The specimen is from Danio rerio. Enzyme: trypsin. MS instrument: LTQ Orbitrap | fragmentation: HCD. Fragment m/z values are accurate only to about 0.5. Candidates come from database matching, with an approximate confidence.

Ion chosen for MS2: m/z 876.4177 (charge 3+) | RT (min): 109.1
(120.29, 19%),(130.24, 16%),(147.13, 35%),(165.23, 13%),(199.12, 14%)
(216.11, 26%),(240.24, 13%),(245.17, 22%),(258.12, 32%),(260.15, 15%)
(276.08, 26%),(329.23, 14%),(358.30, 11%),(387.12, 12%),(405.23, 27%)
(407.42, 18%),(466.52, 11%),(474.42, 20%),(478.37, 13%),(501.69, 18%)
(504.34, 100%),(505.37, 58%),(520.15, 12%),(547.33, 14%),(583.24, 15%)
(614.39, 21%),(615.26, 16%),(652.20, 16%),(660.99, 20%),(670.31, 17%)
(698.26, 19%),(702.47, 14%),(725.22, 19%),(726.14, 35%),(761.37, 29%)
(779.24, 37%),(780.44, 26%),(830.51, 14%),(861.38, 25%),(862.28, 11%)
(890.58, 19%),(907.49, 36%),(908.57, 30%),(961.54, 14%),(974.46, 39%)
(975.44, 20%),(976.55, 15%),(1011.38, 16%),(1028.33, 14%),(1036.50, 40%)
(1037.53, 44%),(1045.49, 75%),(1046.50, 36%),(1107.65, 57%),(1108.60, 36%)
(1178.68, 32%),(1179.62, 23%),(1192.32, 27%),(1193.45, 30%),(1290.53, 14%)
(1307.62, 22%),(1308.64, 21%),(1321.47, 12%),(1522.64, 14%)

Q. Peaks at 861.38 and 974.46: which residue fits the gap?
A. The step is 113.08; leucine or isoleucine (L/I) has residue mass 113.08 and matches it.

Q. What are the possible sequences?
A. SQESEHYLAFQEAAEQFQPFIK
Estimated confidence: 99%
Competing matches: none in contention

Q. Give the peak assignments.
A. 147.13 y1, 199.12 b2-NH3, 216.11 b2, 260.15 y2, 407.42 y3, 504.34 y4, 614.39 y5-H2O, 660.99 b11 2+, 670.31 a6, 698.26 b6, 725.22 b12 2+, 861.38 b7, 862.28 b7 isotope, 890.58 y7-NH3, 907.49 y7, 974.46 b8, 975.44 b8 isotope, 1036.50 y8, 1045.49 b9, 1046.50 b9 isotope, 1107.65 y9, 1108.60 y9 isotope, 1178.68 y10, 1179.62 y10 isotope, 1307.62 y11, 1308.64 y11 isotope

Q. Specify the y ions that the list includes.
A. y1, y2, y3, y4, y7, y8, y9, y10 and y11.